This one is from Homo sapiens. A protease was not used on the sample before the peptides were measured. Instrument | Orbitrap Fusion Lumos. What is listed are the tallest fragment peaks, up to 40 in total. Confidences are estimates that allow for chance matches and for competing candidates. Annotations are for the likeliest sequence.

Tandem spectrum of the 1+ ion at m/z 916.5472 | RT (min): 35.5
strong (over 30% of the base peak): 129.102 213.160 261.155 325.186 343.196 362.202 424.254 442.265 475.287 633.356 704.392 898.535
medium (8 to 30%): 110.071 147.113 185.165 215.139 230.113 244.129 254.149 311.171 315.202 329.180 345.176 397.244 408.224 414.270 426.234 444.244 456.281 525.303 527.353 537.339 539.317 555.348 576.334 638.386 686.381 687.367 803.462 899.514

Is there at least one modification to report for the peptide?
Negative.

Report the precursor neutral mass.
915.540 Da. Working: subtract the proton mass 1.00728 from the m/z, then multiply by 1.

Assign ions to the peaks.
147.113	y1+
261.155	y2+
362.202	y3+
475.287	y4+
576.334	y5+
633.356	y6+
704.392	y7+
803.462	y8+
213.160	b2+
442.265	b5+
555.348	b6+
129.102	y1-H2O+
686.381	y7-H2O+
687.367	y7-NH3+
424.254	b5-H2O+
537.339	b6-H2O+
638.386	b7-H2O+
185.165	a2+
414.270	a5+
527.353	a6+
898.535	parent-H2O+
899.514	parent-NH3+
215.139	int. TL
230.113	int. AGT
311.171	int. LTN-H2O
329.180	int. LTN
343.196	int. AGTL

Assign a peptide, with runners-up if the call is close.
  IVAGTLTNK 99%

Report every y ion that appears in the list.
y1, y2, y3, y4, y5, y6, y7 and y8.

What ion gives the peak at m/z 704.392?
The peak at m/z 704.392 is y7+: the last 7 residues (AGTLTNK), charge 1+.

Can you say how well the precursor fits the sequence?
Error +1.1 ppm vs. calculated m/z 916.5462.

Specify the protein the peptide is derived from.
NADH dehydrogenase [ubiquinone] iron-sulfur protein 7, mitochondrial (NDUFS7, O75251), residues 121 to 129.